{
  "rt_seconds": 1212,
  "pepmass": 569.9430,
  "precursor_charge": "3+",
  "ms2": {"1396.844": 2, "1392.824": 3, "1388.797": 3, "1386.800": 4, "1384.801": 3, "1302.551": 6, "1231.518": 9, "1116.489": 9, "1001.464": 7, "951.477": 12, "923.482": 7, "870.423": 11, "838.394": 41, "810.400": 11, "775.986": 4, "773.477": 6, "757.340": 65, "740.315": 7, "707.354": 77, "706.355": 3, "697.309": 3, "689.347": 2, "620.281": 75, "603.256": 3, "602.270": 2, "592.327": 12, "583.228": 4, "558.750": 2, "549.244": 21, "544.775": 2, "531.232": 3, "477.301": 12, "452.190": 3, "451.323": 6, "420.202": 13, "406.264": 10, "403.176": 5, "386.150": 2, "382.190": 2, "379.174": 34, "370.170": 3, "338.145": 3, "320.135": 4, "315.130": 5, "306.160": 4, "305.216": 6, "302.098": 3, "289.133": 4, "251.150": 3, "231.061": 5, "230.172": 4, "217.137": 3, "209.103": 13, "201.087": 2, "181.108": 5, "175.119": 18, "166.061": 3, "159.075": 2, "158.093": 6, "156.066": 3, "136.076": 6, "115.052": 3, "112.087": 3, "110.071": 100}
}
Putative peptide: (+304.21)-TAN(+0.98)DMIHAENMR, 99%
Precursor error: +1.8 ppm; Matched intensity: 91%; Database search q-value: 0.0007; Precursor neutral mass: 1706.807 Da; Residues whose order the peaks leave open: none
Marked peaks:
110.071  imm H
112.087  imm R-NH3
158.093  y1-NH3
175.119  y1
181.108  internal HA-CO
201.087  internal AE
209.103  internal HA
231.061  internal N(+0.98)D
251.150  internal IH
289.133  y2-NH3
302.098  internal AN(+0.98)D
305.216  cleaved tag
306.160  y2
315.130  internal AEN
320.135  internal HAE-H2O
338.145  internal HAE
370.170  y6-H2O^2+
379.174  y6^2+
382.190  internal MIH
403.176  y3-NH3
406.264  b1
420.202  y3
452.190  internal HAEN
477.301  b2
531.232  y4-H2O
544.775  b7^2+
549.244  y4
558.750  y9^2+
592.327  b3
602.270  y5-H2O
603.256  y5-NH3
620.281  y5
689.347  b4-H2O
707.354  b4
740.315  y6-NH3
757.340  y6
810.400  a5
838.394  b5
870.423  y7
923.482  a6
951.477  b6
1001.464  y8
1116.489  y9
1231.518  y10
1302.551  y11

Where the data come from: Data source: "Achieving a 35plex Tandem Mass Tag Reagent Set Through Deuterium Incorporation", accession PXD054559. The analysed material came from Homo sapiens. Digest: trypsin. Note that fragmentation was by HCD.